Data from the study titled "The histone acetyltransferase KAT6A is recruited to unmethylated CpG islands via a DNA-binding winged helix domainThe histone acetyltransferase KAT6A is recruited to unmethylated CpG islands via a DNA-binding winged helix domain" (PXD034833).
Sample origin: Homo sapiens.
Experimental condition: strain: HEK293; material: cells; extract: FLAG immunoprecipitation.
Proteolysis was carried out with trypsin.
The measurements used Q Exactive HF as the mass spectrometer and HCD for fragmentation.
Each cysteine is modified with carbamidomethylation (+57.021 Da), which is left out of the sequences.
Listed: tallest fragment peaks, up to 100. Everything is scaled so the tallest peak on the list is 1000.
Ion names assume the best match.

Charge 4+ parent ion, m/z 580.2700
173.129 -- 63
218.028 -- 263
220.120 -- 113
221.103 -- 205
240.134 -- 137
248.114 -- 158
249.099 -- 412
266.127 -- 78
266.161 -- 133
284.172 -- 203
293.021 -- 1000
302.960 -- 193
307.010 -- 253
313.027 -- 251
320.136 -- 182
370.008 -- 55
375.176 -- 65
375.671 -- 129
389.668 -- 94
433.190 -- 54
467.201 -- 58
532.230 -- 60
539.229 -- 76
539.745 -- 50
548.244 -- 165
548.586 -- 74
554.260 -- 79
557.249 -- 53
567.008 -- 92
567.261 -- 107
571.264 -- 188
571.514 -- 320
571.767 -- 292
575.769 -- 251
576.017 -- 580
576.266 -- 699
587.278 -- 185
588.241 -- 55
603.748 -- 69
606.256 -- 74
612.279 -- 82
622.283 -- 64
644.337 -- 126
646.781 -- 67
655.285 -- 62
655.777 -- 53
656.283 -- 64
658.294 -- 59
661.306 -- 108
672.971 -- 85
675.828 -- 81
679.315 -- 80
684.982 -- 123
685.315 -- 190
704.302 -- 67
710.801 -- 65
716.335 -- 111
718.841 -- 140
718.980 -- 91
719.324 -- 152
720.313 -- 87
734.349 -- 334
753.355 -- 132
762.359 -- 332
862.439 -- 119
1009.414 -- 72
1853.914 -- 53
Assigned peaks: 248.114 b(2)-H2O | 249.099 b(2)-NH3 | 266.127 b(2) | 266.161 y(2)-H2O | 284.172 y(2) | 320.136 b(3)-NH3 | 389.668 b(7)-NH3++ | 433.190 b(8)-NH3++ | 467.201 b(4)-NH3 | 554.260 y(15)+++ | 571.264 b(5) | 575.769 parent-H2O++++ | 576.017 parent-NH3++++ | 576.266 parent-NH3++++ iso1 | 587.278 y(5) | 612.279 y(17)+++ | 655.777 b(13)-H2O++ | 656.283 b(13)-H2O++ iso1 | 658.294 b(6) | 661.306 y(18)+++ | 684.982 y(19)+++ | 685.315 y(19)+++ iso1 | 716.335 y(6)-H2O | 718.841 y(13)++ | 734.349 y(6) | 753.355 y(14)-H2O++ | 762.359 y(14)++ | 862.439 y(7) | 1009.414 b(10)-NH3
Candidates: {"QHAFSSHSSGSQSQKFSSEHK": 0.99}
Mods: none
Formula: C97H144N32O35
Precursor mass error: +1.6 ppm
Share of listed intensity explained: 50%
Bond coverage: 11 of 20
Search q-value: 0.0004
Protein's organism: Homo sapiens
Precursor neutral mass: 2317.051 Da
Order not shown by the fragments: Q1-H2, S9-Q14, S17-E19, H20-K21